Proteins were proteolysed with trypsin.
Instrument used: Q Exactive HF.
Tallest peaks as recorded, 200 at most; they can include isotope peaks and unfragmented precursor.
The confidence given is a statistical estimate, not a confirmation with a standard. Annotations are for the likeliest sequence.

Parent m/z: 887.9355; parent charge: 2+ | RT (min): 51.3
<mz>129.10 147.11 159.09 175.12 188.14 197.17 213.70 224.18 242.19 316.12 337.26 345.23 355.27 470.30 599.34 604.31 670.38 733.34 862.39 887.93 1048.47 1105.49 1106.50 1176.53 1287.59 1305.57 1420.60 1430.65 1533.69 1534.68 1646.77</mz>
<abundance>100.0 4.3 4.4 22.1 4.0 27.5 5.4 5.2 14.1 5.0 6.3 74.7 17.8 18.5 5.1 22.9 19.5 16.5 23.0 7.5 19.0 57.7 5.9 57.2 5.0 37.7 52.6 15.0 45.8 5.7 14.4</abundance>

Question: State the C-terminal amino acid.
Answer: Arginine (R)

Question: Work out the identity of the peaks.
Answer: 159.09 imm. W, 175.12 y1+, 224.18 b2-H2O+, 242.19 b2+, 316.12 int(DEA), 337.26 b3-H2O+, 345.23 y3+, 355.27 b3+, 470.30 b4+, 599.34 b5+, 604.31 y6+, 670.38 b6+, 733.34 y7+, 862.39 y8+, 887.93 p++, 1048.47 y9+, 1105.49 y10+, 1106.50 y10+ 13C, 1176.53 y11+, 1305.57 y12+, 1420.60 y13+, 1430.65 b13+, 1533.69 y14+, 1534.68 y14+ 13C, 1646.77 y15+

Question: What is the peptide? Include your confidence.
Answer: KLLDEAGWEEGSDGIR [0.99]

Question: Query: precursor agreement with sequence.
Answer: Calculation gives m/z 887.9339, hence an error of +1.7 ppm.

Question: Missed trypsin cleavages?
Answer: The peptide has 1, after K1.

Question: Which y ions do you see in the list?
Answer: y1, y3, y6, y7, y8, y9, y10, y11, y12, y13, y14 and y15.